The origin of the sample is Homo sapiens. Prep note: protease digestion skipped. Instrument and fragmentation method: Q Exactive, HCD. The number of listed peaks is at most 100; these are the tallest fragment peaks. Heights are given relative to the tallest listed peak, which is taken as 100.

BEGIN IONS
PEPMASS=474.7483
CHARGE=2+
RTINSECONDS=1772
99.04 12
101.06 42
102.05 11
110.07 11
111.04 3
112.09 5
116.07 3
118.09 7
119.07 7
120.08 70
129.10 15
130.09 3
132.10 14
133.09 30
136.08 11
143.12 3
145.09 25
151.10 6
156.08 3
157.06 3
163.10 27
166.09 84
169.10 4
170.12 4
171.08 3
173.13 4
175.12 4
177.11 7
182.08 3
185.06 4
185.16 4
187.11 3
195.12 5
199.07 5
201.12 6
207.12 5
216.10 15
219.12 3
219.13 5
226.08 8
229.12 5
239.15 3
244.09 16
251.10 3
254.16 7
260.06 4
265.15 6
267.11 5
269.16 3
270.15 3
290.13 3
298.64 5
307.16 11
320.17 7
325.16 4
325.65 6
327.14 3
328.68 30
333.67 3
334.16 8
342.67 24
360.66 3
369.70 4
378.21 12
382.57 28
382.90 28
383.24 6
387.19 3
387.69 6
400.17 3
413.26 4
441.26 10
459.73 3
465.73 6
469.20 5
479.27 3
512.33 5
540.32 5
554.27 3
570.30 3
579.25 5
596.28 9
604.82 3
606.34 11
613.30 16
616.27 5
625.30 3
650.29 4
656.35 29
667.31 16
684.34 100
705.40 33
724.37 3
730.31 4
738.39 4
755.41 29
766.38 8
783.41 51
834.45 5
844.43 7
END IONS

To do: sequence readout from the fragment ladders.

At charge 2+, a precursor m/z of 474.7483 gives a neutral mass of 947.482 Da.

y series, reading in from the C-terminus, initial value water plus a proton (19.018):
y1 166.09: +147.07 = F
y2 265.15: +99.06 = V
y ion 606.34: +341.19 = residues not identified by this step
y ion 705.40: +99.06 = V
y ion 834.45: +129.05 = E
Remaining mass between the last y ion and MH+: 114.04 = N

b series, reading in from the N-terminus, initial value a proton (1.007):
b2 244.09: +243.08 = a gap that fits D + Q, or E + N, or G + W (order open)
b ion 613.30: +369.21 = residues not identified by this step
b ion 684.34: +71.04 = A
b ion 783.41: +99.07 = V
Step from the last b ion to MH+ less water: 147.07 = F

From b 613.30, y 606.34 and the neutral mass: 270.14 = a gap that fits N + R (order open)

What the steps support is NEV[270.14]AVF; they leave the rest open.

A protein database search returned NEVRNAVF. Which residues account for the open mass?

270.14 = RN (calculated 270.144)
The peptide's calculated mass is 947.482 Da.

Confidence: confident
Ions assigned: 102.05: immonium E; 112.09: immonium R-NH3; 120.08: immonium F; 166.09: y1; 201.12: int. EV-CO; 216.10: a2; 226.08: b2-H2O; 229.12: int. EV; 244.09: b2; 265.15: y2; 298.64: b5-NH3++; 307.16: b5++; 333.67: b6-H2O++; 334.16: b6-NH3++; 342.67: b6++; 441.26: int. VRNA; 596.28: b5-NH3; 606.34: y5; 613.30: b5; 656.35: a6; 667.31: b6-NH3; 684.34: b6; 705.40: y6; 755.41: a7; 766.38: b7-NH3; 783.41: b7; 834.45: y7